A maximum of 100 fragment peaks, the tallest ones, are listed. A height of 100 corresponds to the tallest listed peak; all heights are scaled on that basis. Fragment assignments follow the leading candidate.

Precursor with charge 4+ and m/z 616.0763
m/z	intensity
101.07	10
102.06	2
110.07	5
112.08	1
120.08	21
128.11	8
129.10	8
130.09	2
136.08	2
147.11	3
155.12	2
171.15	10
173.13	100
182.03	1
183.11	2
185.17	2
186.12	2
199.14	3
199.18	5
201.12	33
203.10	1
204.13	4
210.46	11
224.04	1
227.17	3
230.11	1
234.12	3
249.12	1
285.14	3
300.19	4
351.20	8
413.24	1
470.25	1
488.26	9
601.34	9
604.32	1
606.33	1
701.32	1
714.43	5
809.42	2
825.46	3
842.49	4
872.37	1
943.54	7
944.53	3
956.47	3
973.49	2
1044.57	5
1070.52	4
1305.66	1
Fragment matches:
- y1 +K, 147.11
- y2 +G, 204.13
- y3 +F, 351.20
- y4 +H, 488.26
- y5 +I, 601.34
- y6 +I, 714.43
- y7 +Q, 842.49
- y8 +T, 943.54
- y9 +T, 1044.57
- b2 +TV, 201.12
- b3 +V, 300.19
- y1-H2O, 129.10
- y1-NH3, 130.09
- y2-H2O, 186.12
- y4-H2O, 470.25
- y7-NH3, 825.46
- y7-NH3++, 413.24
- b2-H2O, 183.11
- a2, 173.13
- internal VV-CO, 171.15
- internal VV, 199.14
- internal II-CO, 199.18
- internal TT, 203.10
- internal II, 227.17
- internal QT, 230.11
- internal FT, 249.12
- internal HF, 285.14
- Q immonium, 101.07
- E immonium, 102.06
- H immonium, 110.07
- F immonium, 120.08
Best candidate: TVVVGRGEQTENFTTQIIHFGK
ID confidence: 0.99
Theoretical neutral mass: 2460.2761 Da
Precursor mass error: -0.0 ppm
Matched intensity: 84%
Bonds covered: 11 of 21
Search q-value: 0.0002
Protein's organism: Bacillus subtilis
Measured neutral mass: 2460.276 Da

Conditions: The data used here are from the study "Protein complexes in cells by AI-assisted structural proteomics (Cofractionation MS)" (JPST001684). The sample was sourced from Bacillus subtilis subsp. subtilis str. 168. Recorded for this sample: strain: 168. For digestion, trypsin was used. Instrument of acquisition: Q Exactive.